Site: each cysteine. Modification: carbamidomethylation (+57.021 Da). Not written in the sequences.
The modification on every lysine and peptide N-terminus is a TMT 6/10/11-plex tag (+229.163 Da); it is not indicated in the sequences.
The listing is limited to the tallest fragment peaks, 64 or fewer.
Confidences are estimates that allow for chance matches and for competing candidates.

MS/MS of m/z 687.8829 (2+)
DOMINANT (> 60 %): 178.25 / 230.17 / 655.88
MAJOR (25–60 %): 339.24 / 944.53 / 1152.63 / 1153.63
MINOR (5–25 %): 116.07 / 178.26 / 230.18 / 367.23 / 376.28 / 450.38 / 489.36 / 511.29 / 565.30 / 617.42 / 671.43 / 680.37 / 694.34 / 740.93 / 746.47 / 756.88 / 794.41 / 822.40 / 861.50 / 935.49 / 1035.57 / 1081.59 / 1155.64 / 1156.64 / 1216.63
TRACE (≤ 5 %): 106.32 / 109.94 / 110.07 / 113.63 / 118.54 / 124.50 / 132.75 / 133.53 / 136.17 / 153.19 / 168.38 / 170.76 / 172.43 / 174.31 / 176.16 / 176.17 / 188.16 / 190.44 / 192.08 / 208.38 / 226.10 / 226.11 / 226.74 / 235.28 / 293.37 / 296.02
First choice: HM(+15.99)DEQLK - 99%
Chemical formula: C53[13C]8H101N13[15N]2O18S
Calculated monoisotopic mass: 1373.7379 Da
Precursor error: +9.7 ppm
Protein match: Putative transcriptional regulator, PucR family (Dhaf_0789, B8FWW7)
Species: Desulfitobacterium hafniense
Measured neutral mass: 1373.751 Da
Order not shown by the fragments: none
Fragment assignments:
mz,ion
110.07,imm H
230.17,tag ion
339.24,a1
367.23,b1
376.28,y1
489.36,y2
565.30,b3-CH4SO
617.42,y3
655.88,p-CH4SO^2
694.34,b4-CH4SO
746.47,y4
822.40,b5-CH4SO
861.50,y5
935.49,b6-CH4SO
944.53,y6-CH4SO

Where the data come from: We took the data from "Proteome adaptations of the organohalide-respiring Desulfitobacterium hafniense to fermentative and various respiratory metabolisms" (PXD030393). Sample source (organism): Desulfitobacterium hafniense DCB-2. Conditions of this sample: strain: DCB-2; material: cells; extract: OFF-Gel peptide fraction; fraction: 05. The digest was prepared with trypsin. Instrument: Orbitrap Fusion Lumos (fragmentation by HCD).